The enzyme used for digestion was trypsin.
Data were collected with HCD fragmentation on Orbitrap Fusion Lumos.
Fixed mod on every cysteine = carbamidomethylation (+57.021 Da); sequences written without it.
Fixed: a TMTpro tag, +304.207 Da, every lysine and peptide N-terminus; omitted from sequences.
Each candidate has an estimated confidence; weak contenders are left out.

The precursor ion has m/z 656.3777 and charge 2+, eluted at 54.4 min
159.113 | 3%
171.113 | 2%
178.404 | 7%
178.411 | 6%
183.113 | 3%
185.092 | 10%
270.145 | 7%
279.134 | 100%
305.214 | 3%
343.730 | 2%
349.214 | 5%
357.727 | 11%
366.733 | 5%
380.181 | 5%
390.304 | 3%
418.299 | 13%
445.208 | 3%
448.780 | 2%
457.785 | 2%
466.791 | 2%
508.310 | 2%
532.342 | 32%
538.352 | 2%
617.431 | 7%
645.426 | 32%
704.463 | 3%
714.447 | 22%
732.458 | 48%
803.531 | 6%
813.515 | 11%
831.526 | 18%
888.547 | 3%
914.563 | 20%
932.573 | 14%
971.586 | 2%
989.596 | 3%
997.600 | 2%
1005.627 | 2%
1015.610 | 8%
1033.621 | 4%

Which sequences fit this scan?
1) LNLSVTTPY - 0.99

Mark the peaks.
279.134 = y2 +PY | 380.181 = y3 +T | 418.299 = b1 +L | 532.342 = b2 +N | 645.426 = b3 +L | 732.458 = b4 +S | 831.526 = b5 +V | 932.573 = b6 +T | 1033.621 = b7 +T | 714.447 = b4-18 | 813.515 = b5-18 | 914.563 = b6-18 | 1015.610 = b7-18 | 390.304 = a1 | 617.431 = a3 | 704.463 = a4 | 803.531 = a5 | 1005.627 = a7 | 305.214 = whole tag

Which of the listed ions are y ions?
y2 and y3.

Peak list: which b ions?
b1, b2, b3, b4, b5, b6 and b7.